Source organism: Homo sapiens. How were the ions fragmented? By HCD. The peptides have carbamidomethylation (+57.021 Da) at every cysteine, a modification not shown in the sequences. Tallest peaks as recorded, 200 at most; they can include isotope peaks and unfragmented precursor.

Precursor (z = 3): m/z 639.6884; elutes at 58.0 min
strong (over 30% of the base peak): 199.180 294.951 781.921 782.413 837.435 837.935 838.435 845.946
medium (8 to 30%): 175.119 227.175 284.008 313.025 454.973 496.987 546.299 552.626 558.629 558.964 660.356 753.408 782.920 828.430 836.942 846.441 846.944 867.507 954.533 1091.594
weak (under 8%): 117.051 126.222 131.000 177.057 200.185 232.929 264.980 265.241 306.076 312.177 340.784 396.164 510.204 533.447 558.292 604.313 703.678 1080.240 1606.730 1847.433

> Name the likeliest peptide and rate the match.
LLQGSVLDHSLESLIHR
Est. probability: 0.99
Other contenders: none found

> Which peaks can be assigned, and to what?
y1 +R = 175.119, y2 +H = 312.177, y7 = 867.507, y8 +S = 954.533, y9 +H = 1091.594, y9++ = 546.299, y11++ +LD = 660.356, y13++ +SV = 753.408, y14++ +G = 781.921, y15++ +Q = 845.946, b2 +LL = 227.175, y15-H2O++ = 836.942, y15-NH3++ = 837.435, a2 = 199.180, a2 13C = 200.185, y15-NH3++ 13C = 837.935, y15-NH3++ 13C2 = 838.435, y15++ 13C = 846.441, y15++ 13C2 = 846.944